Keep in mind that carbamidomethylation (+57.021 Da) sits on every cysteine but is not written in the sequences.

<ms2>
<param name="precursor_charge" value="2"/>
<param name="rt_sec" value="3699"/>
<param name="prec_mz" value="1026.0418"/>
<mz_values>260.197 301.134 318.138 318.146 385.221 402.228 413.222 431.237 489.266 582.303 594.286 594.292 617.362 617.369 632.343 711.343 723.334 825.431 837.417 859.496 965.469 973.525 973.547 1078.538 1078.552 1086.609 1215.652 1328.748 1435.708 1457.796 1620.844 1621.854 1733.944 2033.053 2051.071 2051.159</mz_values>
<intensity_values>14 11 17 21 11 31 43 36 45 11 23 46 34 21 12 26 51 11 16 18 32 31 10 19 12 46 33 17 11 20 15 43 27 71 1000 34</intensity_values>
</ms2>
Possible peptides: {"MKFSTQELINGIQSGNKR": "60%"}
Observed mass: 2050.069 Da
Ions assigned:
- 859.496: y8
- 965.469: b8
- 973.525: y9
- 1078.552: b9
- 1086.609: y10
- 1328.748: y12

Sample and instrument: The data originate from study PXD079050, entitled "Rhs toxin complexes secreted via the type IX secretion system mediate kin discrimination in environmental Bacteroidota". The sample comes from Chryseobacterium nematophagum. The sample: material: culture supernatant (secreted proteins); genotype: wild type; time: overnight culture; extract: TCA precipitation. Peptides were generated by digestion with trypsin. The mass spectrometer used for acquisition was timsTOF HT.